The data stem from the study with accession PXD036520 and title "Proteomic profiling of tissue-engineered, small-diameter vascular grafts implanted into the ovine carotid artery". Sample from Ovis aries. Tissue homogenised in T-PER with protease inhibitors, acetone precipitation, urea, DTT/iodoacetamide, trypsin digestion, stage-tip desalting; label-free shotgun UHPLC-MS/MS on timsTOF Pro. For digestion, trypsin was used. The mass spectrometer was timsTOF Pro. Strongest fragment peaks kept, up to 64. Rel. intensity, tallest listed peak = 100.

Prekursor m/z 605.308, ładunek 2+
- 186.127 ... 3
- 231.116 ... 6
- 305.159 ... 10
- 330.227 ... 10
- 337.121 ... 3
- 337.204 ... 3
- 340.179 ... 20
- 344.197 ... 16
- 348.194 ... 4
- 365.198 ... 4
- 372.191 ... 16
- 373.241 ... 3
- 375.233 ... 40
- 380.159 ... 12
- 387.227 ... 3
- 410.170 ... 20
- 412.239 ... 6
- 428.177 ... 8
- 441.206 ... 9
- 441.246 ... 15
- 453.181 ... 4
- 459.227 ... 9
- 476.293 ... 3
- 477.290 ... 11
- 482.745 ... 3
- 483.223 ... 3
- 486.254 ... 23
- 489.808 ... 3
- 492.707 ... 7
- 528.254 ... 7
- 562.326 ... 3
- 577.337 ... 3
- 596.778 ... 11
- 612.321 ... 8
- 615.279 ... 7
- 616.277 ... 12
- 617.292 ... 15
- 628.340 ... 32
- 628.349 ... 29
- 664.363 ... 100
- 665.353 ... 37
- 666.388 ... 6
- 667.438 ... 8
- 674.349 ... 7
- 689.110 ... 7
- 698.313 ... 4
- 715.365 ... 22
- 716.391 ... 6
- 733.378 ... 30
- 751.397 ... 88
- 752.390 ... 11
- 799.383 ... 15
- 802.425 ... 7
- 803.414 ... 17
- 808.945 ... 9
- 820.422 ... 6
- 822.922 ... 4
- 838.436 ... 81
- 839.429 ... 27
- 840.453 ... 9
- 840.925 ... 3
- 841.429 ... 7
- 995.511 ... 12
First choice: [Gln->pyro-Glu]-QFLSSSTTISR - near certain
PTMs: cyclisation to pyroglutamate on the N-terminus
Chemical formula: C52H84N14O19
Monoisotopic mass: 1208.6037 Da
Backbone bonds with an ion: 5 of 10
Ions assigned: 664.363 (y6), 751.397 (y7), 838.436 (y8), 375.233 (y3), 733.378 (y7-H2O), 344.197 (a3), 372.191 (b3), 441.206 (b4-H2O), 459.227 (b4), 528.254 (b5-H2O), 615.279 (b6-H2O), 231.116 (a2), 820.422 (y8-H2O), 348.194 (internal FLS), 577.337 (y5)